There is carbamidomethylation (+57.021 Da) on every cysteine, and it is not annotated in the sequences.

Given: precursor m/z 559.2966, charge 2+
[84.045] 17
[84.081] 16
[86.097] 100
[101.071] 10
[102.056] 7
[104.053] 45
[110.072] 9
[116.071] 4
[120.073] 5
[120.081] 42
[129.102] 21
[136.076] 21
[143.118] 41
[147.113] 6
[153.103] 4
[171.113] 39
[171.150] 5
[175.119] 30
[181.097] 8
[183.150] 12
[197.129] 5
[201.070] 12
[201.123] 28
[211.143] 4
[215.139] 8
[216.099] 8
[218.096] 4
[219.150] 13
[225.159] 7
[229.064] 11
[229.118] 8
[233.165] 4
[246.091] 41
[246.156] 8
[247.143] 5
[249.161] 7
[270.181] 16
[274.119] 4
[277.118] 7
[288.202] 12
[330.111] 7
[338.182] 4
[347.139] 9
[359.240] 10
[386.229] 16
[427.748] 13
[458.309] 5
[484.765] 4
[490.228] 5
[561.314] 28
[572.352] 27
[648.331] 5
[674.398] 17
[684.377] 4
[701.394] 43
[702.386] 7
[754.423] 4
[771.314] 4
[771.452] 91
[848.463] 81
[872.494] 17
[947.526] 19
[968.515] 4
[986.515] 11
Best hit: MNTPISWIR - 0.99
Chemical formula: C50H80N14O13S
Mass error: +3.3 ppm
Backbone bonds with an ion: 6 of 8
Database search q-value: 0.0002
Residues the ladder does not order: M1-N2, S6-W7
Annotation:
[84.045] 17 "unknown"
[84.081] 16 "unknown"
[86.097] 100 "immonium L/I"
[101.071] 10 "unknown"
[102.056] 7 "unknown"
[104.053] 45 "immonium M"
[110.072] 9 "unknown"
[116.071] 4 "unknown"
[120.073] 5 "unknown"
[120.081] 42 "unknown"
[129.102] 21 "unknown"
[136.076] 21 "unknown"
[143.118] 41 "unknown"
[147.113] 6 "unknown"
[153.103] 4 "unknown"
[171.113] 39 "unknown"
[171.150] 5 "unknown"
[175.119] 30 "y1"
[181.097] 8 "unknown"
[183.150] 12 "int(PI-28)"
[197.129] 5 "unknown"
[201.070] 12 "unknown"
[201.123] 28 "int(IS)"
[211.143] 4 "int(PI)"
[215.139] 8 "unknown"
[216.099] 8 "int(NT)"
[218.096] 4 "a2"
[219.150] 13 "unknown"
[225.159] 7 "unknown"
[229.064] 11 "b2-17"
[229.118] 8 "unknown"
[233.165] 4 "unknown"
[246.091] 41 "b2"
[246.156] 8 "unknown"
[247.143] 5 "unknown"
[249.161] 7 "unknown"
[270.181] 16 "unknown"
[274.119] 4 "int(SW)"
[277.118] 7 "unknown"
[288.202] 12 "y2"
[330.111] 7 "b3-17"
[338.182] 4 "unknown"
[347.139] 9 "b3"
[359.240] 10 "unknown"
[386.229] 16 "y6(2+)"
[427.748] 13 "y7-18(2+)"
[458.309] 5 "unknown"
[484.765] 4 "y8-18(2+)"
[490.228] 5 "unknown"
[561.314] 28 "y4"
[572.352] 27 "unknown"
[648.331] 5 "unknown"
[674.398] 17 "y5"
[684.377] 4 "unknown"
[701.394] 43 "unknown"
[702.386] 7 "unknown"
[754.423] 4 "y6-17"
[771.314] 4 "unknown"
[771.452] 91 "y6"
[848.463] 81 "unknown"
[872.494] 17 "y7"
[947.526] 19 "unknown"
[968.515] 4 "unknown"
[986.515] 11 "unknown"

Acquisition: Species in the dataset: Anaerostipes caccae and Pseudoramibacter alactolyticus. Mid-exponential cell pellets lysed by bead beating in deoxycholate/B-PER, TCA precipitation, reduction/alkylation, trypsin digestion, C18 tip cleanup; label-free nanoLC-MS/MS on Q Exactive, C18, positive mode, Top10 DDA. Conditions of this sample: material: cells; time: mid-exponential phase. Protein digestion was performed with trypsin. MS instrument: Q Exactive | fragmentation: HCD.